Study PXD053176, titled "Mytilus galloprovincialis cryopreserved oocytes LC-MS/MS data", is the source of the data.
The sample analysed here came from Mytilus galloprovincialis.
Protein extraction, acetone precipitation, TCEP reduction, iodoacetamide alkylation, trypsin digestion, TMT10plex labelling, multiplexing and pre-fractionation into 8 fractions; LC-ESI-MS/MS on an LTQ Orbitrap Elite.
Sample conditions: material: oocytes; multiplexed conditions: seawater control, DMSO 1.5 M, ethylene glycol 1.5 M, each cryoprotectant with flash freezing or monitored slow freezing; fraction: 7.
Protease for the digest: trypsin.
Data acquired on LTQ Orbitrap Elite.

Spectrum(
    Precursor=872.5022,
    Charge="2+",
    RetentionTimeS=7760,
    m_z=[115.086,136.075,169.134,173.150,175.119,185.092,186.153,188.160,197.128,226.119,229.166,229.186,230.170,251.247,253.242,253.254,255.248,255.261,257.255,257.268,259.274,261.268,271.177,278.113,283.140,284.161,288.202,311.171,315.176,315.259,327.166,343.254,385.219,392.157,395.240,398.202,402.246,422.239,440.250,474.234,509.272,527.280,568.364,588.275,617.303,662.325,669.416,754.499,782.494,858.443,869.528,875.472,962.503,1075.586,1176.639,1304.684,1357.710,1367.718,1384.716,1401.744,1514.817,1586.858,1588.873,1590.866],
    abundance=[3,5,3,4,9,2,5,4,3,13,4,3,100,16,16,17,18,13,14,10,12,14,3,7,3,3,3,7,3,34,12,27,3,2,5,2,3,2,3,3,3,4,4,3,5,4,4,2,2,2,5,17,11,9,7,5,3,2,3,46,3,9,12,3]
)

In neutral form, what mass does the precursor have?
Take the m/z, subtract 1.00728, multiply what remains by 2, and you get 1742.990 Da.

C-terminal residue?
R, that is, arginine.

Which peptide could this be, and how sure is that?
* (+229.16)-LPQTLSPVNYNIR - 99%

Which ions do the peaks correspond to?
imm Y = 136.075, y(1) = 175.119, whole tag = 230.170, y(2)-17 = 271.177, SPV internal = 284.161, y(2) = 288.202, PVN internal = 311.171, a(1) = 315.259, PQT internal = 327.166, b(1) = 343.254, y(3)-17 = 385.219, NYN internal = 392.157, SPVN internal = 398.202, y(3) = 402.246, PQTL internal = 440.250, PVNY internal = 474.234, PQTLS internal = 527.280, b(3) = 568.364, PVNYN internal = 588.275, y(5)-17 = 662.325, b(4) = 669.416, a(5) = 754.499, b(5) = 782.494, y(7)-17 = 858.443, b(6) = 869.528, y(7) = 875.472, y(8) = 962.503, y(9) = 1075.586, y(10) = 1176.639, y(11) = 1304.684, y(12)-17 = 1384.716, y(12) = 1401.744

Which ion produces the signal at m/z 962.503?
It is y(8) at m/z 962.503: the last 8 residues (SPVNYNIR), charge 1+.

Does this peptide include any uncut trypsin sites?
Zero.